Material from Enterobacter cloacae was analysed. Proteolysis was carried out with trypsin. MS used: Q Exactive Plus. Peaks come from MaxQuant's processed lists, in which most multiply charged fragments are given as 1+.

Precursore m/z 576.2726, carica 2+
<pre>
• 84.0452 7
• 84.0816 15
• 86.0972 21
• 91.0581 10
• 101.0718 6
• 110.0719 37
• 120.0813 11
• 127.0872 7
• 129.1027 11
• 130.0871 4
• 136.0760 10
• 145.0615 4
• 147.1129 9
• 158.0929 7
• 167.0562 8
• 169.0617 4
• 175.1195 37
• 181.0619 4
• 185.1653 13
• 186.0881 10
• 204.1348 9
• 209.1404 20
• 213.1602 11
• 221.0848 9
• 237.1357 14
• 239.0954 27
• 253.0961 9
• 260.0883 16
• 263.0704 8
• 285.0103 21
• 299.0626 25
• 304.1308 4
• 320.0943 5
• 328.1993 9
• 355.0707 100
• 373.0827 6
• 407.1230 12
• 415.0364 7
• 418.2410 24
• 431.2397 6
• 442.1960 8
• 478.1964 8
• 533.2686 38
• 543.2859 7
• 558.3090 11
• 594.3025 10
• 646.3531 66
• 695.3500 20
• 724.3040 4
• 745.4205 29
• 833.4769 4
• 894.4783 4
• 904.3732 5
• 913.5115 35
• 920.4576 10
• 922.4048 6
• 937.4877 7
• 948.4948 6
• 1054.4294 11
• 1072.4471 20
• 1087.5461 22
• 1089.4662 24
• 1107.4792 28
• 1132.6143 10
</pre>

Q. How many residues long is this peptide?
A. Its length is 11 residues.

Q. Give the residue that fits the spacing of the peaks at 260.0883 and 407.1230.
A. A residue mass of 147.0354, that of methionine (M) with oxidation, matches the observed gap of 147.0347.

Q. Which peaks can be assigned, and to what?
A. imm L/I = 86.0972; b2+ = 145.0615; y1-NH3+ = 158.0929; y1+ = 175.1195; b3+ = 260.0883; int(GDM(ox)) = 320.0943; b4+ = 407.1230; y4+ = 418.2410; b5-CH4SO+ = 442.1960; y5+ = 533.2686; y6+ = 646.3531; y7+ = 745.4205

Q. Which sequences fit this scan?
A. SGDM(ox)VIDGSVR, probability 99%

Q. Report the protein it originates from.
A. ATP synthase subunit delta (atpH, A0A0A6GNG8), residues 155 to 165.

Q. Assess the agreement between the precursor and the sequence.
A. Theory gives m/z 576.2717; the error is then +1.6 ppm.